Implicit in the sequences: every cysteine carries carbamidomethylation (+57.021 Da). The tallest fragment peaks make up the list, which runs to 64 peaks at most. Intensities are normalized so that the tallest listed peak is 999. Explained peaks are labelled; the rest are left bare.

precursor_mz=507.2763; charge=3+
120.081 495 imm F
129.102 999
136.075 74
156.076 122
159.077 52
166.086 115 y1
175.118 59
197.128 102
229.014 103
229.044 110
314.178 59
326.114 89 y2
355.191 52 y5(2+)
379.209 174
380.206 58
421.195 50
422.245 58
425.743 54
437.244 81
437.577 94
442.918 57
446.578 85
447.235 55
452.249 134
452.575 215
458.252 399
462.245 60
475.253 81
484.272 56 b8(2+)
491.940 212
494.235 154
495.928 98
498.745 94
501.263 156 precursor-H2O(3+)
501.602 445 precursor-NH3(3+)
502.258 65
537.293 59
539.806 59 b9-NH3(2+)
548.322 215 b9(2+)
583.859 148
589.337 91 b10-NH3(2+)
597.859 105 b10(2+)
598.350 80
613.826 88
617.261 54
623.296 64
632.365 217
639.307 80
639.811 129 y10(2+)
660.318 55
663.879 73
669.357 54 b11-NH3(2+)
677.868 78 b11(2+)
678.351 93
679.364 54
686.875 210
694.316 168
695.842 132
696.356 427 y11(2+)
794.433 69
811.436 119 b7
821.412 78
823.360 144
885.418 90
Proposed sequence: KLRNPSDRKVCF 99%
Modified residues: only the fixed ones
Chemical formula: C65H110N22O18S
Bond coverage: 7 of 11
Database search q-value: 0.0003
Organism: Homo sapiens
Neutral mass: 1518.807 Da
Residues the ladder does not order: R3-D7

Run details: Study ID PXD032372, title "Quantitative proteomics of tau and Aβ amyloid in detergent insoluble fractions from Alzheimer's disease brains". The sample derives from Homo sapiens. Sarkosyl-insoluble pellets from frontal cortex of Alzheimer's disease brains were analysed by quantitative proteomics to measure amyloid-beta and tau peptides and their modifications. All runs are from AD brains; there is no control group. Experimental condition: material: frontal cortex; clinical group: Alzheimer's disease. The digesting enzyme was Lys-N. Precursors were fragmented using HCD; instrument: Orbitrap Eclipse.